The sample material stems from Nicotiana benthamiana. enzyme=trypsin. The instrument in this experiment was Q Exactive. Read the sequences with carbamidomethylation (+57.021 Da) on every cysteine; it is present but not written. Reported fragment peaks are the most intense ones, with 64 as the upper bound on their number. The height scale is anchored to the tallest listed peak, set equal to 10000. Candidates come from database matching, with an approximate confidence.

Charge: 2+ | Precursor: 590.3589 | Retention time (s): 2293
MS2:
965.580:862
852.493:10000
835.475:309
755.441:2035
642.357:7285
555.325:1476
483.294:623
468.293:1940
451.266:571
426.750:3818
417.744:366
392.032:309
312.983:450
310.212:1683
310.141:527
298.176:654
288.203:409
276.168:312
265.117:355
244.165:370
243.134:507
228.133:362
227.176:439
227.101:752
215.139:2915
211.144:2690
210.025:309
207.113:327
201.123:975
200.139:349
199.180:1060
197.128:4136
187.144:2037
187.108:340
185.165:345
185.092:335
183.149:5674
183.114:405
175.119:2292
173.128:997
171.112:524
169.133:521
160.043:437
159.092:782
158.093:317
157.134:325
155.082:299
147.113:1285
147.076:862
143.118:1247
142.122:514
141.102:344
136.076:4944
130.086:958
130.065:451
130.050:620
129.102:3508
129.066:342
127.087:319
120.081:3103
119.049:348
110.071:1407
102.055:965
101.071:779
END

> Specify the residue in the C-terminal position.
Arginine, written R.

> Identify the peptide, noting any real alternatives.
LTLPISSPPVR
Probability correct: 99%
Alternative assignments: none

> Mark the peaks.
852.493 y8 | 642.357 y6 | 183.149 int. LP-CO | 197.128 b2-H2O | 426.750 y8 2+ | 215.139 b2 | 211.144 int. LP | 175.119 y1 | 187.144 a2 | 755.441 y7 | 468.293 y4 | 310.212 b3-H2O | 555.325 y5 | 173.128 int. IS-CO | 201.123 int. IS | 965.580 y9 | 298.176 int. PIS | 483.294 y9 2+ | 451.266 y4-NH3 | 183.114 int. IS-H2O | 417.744 y8-H2O 2+ | 185.092 int. SP | 158.093 y1-NH3 | 835.475 y8-NH3